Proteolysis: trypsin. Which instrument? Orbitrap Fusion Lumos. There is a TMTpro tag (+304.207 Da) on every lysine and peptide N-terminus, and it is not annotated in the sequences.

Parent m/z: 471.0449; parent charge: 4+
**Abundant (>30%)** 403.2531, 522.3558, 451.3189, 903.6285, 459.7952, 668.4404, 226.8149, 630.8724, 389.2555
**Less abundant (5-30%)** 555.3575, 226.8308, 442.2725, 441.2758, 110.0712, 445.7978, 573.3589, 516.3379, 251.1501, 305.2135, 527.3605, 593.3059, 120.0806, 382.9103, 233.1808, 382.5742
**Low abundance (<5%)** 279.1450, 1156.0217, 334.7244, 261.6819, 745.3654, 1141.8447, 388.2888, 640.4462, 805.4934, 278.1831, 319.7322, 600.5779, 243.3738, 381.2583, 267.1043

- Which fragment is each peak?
  451.3189 (y1 +K), 522.3558 (y2 +A), 261.6819 (y2^2), 442.2725 (b1 +H), 555.3575 (b2 +I), 278.1831 (b2^2), 668.4404 (b3 +I), 334.7244 (b3^2), 805.4934 (b4 +H), 403.2531 (b4^2), 459.7952 (b5^2 +L), 516.3379 (b6^2 +I), 573.3589 (b7^2 +N), 382.5742 (b7^3), 630.8724 (b8^2 +D), 527.3605 (a2), 640.4462 (a3), 251.1501 (int(IH)), 110.0712 (immonium H), 305.2135 (tag ion), 382.9103 (b7^3+i)

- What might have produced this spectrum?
  HIIHLINDVAK
ID confidence: very strong